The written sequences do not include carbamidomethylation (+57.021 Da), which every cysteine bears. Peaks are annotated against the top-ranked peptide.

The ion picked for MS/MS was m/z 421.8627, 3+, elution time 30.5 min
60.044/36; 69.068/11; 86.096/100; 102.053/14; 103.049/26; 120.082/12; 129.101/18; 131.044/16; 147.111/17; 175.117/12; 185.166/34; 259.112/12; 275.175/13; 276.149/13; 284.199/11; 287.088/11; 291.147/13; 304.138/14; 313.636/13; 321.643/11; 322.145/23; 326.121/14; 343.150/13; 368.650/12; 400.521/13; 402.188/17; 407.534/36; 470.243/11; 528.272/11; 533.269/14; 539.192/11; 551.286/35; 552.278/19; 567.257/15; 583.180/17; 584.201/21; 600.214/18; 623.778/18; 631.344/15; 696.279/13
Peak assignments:
147.111 y1
275.175 y2
551.286 y4
276.149 y4(2+)
131.044 b1
600.214 b5
129.101 y1-H2O
533.269 y4-H2O
696.279 b6-NH3
103.049 a1
60.044 immonium S
86.096 immonium L/I
102.053 immonium E
120.082 immonium F
Best match: (+43.01)-SM(+15.99)HQGIEFQK, 75%

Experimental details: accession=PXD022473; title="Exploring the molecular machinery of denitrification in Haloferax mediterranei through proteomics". Sample organism: Haloferax mediterranei ATCC 33500. Sample details: strain: R-4 (ATCC 33500); material: membrane fraction (detergent micelles); genotype: wild type; treatment: anaerobic with 50 mM nitrate (denitrifying); time: 6 days anaerobic incubation; medium: 20% salt water with 0.5% yeast extract; extract: Triton X-100 solubilised membrane proteins; method: reversed-phase peptide LC, positive ESI QTOF, Auto MS/MS. Proteins were subjected to digestion with trypsin. Fragmentation | CID.